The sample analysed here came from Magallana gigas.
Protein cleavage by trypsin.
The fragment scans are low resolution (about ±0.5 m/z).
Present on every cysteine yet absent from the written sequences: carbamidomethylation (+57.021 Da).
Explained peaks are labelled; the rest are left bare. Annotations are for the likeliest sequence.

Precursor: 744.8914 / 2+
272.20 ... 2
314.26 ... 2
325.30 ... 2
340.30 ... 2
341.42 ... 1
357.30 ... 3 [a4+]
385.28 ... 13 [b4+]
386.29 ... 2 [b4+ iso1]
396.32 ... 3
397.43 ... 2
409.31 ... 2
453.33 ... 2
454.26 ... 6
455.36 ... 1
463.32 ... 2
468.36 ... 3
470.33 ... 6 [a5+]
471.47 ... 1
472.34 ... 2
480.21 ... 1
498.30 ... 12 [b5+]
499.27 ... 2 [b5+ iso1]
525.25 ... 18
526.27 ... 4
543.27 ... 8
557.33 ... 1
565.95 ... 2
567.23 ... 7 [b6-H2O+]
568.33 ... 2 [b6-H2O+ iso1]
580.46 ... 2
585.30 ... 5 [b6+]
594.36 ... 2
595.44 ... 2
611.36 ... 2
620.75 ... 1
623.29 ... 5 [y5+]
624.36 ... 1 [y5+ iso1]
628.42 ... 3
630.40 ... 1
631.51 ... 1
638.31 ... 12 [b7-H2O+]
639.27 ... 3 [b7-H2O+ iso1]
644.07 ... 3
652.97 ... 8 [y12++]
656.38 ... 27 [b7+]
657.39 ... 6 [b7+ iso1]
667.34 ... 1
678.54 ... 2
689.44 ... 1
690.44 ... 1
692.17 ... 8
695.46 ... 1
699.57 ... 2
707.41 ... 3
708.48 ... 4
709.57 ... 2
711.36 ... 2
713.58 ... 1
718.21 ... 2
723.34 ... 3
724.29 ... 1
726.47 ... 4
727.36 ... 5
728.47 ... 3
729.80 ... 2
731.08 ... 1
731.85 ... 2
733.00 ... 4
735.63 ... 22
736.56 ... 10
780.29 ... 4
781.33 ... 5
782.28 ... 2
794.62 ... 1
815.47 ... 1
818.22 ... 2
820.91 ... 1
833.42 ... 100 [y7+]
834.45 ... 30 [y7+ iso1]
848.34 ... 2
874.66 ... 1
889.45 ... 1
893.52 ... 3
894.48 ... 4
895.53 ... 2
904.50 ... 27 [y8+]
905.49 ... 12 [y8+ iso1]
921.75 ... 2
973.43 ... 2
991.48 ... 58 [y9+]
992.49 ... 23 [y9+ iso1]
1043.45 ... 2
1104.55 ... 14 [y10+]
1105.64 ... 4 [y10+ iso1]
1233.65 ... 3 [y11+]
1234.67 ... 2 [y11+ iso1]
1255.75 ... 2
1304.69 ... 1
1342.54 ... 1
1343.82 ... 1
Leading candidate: IAAEISAPLCQTSK
Confidence in the match: secure
Other possibilities: -
Modifications: only the fixed ones
Calculated mass: 1487.7654 Da
Explained intensity: 65%
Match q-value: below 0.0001
Neutral mass: 1487.768 Da
Residues the ladder does not order: I1-A2, P8-L9, C10-K14